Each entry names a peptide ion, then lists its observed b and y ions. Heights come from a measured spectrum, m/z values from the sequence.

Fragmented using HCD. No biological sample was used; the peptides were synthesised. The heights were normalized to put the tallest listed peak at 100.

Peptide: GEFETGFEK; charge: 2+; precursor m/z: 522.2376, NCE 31
147.113(70) (y(1))
187.071(94) (b(2))
276.155(45) (y(2))
334.140(13) (b(3))
423.224(14) (y(3))
480.245(39) (y(4))
564.230(6) (b(5))
581.293(100) (y(5))
621.251(1) (b(6))
710.336(63) (y(6))
857.404(94) (y(7))

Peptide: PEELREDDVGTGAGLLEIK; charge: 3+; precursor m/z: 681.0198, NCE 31
147.113(44) (y(1))
227.103(34) (b(2))
260.197(40) (y(2))
308.207(1) (y(5)(2+))
356.145(9) (b(3))
372.237(6) (y(7)(2+))
377.690(2) (b(6)(2+))
389.239(13) (y(3))
492.717(100) (b(8)(2+))
502.324(10) (y(4))
542.251(10) (b(9)(2+))
570.762(10) (b(10)(2+))
615.408(5) (y(5))
621.286(3) (b(11)(2+))
649.797(1) (b(12)(2+))
685.315(1) (b(13)(2+))
713.826(19) (b(14)(2+))
743.466(22) (y(7))
754.373(1) (b(6))
770.368(4) (b(15)(2+))
786.915(1) (y(15)(2+))
800.488(35) (y(8))
826.910(1) (b(16)(2+))
843.457(7) (y(16)(2+))
869.400(8) (b(7))
891.431(1) (b(17)(2+))
901.535(8) (y(9))
907.978(11) (y(17)(2+))
958.557(34) (y(10))
972.500(52) (y(18)(2+))
984.427(25) (b(8))
1057.625(4) (y(11))
1083.495(15) (b(9))
1140.517(18) (b(10))
1172.652(1) (y(12))
1241.564(5) (b(11))
1298.586(4) (b(12))
1416.722(2) (y(14))
1426.645(2) (b(14))
1539.729(1) (b(15))

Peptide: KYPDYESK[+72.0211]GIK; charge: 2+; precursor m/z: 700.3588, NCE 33
147.113(10) (y(1))
260.197(2) (y(2))
292.166(15) (b(2))
317.218(4) (y(3))
504.245(2) (b(4))
506.253(2) (y(8)(2+))
517.334(5) (y(4))
554.780(29) (y(9)(2+))
604.366(14) (y(5))
636.311(6) (y(10)(2+))
733.409(8) (y(6))
896.472(21) (y(7))
1011.499(20) (y(8))
1083.499(3) (b(8))
1108.552(100) (y(9))
1140.521(2) (b(9))
1253.605(1) (b(10))
1271.615(13) (y(10))

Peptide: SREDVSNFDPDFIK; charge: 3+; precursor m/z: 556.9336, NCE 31
147.113(66) (y(1))
204.136(7) (y(3)(2+))
244.140(10) (b(2))
260.197(53) (y(2))
294.143(2) (b(5)(2+))
310.176(45) (y(5)(2+))
337.659(8) (b(6)(2+))
367.690(2) (y(6)(2+))
373.183(3) (b(3))
407.265(9) (y(3))
468.215(1) (b(8)(2+))
488.210(43) (b(4))
522.292(11) (y(4))
587.278(33) (b(5))
619.345(100) (y(5))
674.310(20) (b(6))
734.372(23) (y(6))
788.353(59) (b(7))
881.440(12) (y(7))
935.422(3) (b(8))
995.483(8) (y(8))

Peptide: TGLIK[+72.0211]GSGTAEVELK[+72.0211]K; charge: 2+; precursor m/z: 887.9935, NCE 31
147.113(16) (y(1))
159.076(13) (b(2))
272.160(100) (b(3))
347.229(29) (y(2))
385.245(21) (b(4))
460.313(15) (y(3))
585.361(7) (b(5))
589.356(14) (y(4))
642.382(2) (b(6))
688.424(8) (y(5))
695.875(7) (y(12)(2+))
729.414(2) (b(7))
752.417(6) (y(13)(2+))
808.959(1) (y(14)(2+))
817.467(7) (y(6))
887.483(5) (b(9))
958.520(1) (b(10))
989.551(6) (y(8))
1046.573(12) (y(9))
1087.563(2) (b(11))
1133.605(12) (y(10))
1186.631(1) (b(12))
1190.626(71) (y(11))
1315.674(1) (b(13))
1390.742(29) (y(12))
1428.758(1) (b(14))
1503.826(3) (y(13))

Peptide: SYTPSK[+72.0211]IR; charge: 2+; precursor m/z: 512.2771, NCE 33
175.119(12) (y(1))
251.103(30) (b(2))
288.179(1) (y(4)(2+))
288.203(5) (y(2))
336.706(34) (y(5)(2+))
352.150(7) (b(3))
387.229(6) (y(6)(2+))
425.221(2) (b(7)(2+))
488.319(6) (y(3))
575.351(22) (y(4))
672.404(100) (y(5))
773.452(35) (y(6))
936.515(1) (y(7))

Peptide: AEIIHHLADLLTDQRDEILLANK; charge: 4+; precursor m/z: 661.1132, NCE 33
147.113(32) (y(1))
201.087(95) (b(2))
261.156(63) (y(2))
314.171(21) (b(3))
332.193(52) (y(3))
351.190(5) (b(6)(2+))
407.732(18) (b(7)(2+))
443.250(11) (b(12)(3+))
443.251(11) (b(8)(2+))
445.277(32) (y(4))
500.764(94) (b(9)(2+))
536.311(7) (y(9)(2+))
557.306(26) (b(10)(2+))
558.361(18) (y(5))
564.314(15) (b(5))
600.341(100) (y(10)(2+))
613.848(3) (b(11)(2+))
657.669(5) (b(17)(3+))
657.854(15) (y(11)(2+))
664.372(3) (b(12)(2+))
671.445(4) (y(6))
693.380(23) (y(18)(3+))
701.373(37) (b(6))
708.378(61) (y(12)(2+))
733.059(5) (b(19)(3+))
739.066(51) (y(19)(3+))
764.920(49) (y(13)(2+))
776.760(14) (y(20)(3+))
794.432(3) (b(21)(3+))
814.455(47) (y(21)(3+))
814.457(47) (b(7))
821.462(18) (y(14)(2+))
857.469(18) (y(22)(3+))
878.976(35) (y(15)(2+))
885.494(4) (b(8))
914.494(48) (y(16)(2+))
971.036(30) (y(17)(2+))
986.000(30) (b(17)(2+))
1000.521(37) (b(9))
1039.566(41) (y(18)(2+))
1042.542(28) (b(18)(2+))
1099.084(17) (b(19)(2+))
1108.095(6) (y(19)(2+))
1113.605(18) (b(10))
1155.626(11) (b(20)(2+))
1199.674(5) (y(10))
1415.749(6) (y(12))

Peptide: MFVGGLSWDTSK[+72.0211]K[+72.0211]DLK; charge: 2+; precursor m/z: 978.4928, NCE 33
147.113(16) (y(1))
260.197(15) (y(2))
279.116(100) (b(2))
375.224(17) (y(3))
378.185(10) (b(3))
435.206(3) (b(4))
492.228(7) (b(5))
575.340(42) (y(4))
605.312(4) (b(6))
775.456(24) (y(5))
862.488(31) (y(6))
963.536(47) (y(7))
1078.563(66) (y(8))
1264.642(57) (y(9))
1351.674(89) (y(10))
1464.758(12) (y(11))
1521.780(20) (y(12))
1578.801(47) (y(13))
1677.869(13) (y(14))

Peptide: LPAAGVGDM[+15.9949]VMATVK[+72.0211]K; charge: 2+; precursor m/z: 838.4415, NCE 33
147.113(28) (y(1))
211.144(62) (b(2))
282.181(45) (b(3))
347.229(100) (y(2))
353.218(17) (b(4))
410.240(12) (b(5))
446.297(21) (y(3))
509.308(14) (b(6))
547.345(20) (y(4))
618.382(29) (y(5))
681.357(11) (b(8))
749.423(15) (y(6))
927.460(8) (b(10))
1110.553(13) (y(9))
1129.538(47) (b(12))
1167.575(9) (y(10))
1323.665(10) (y(12))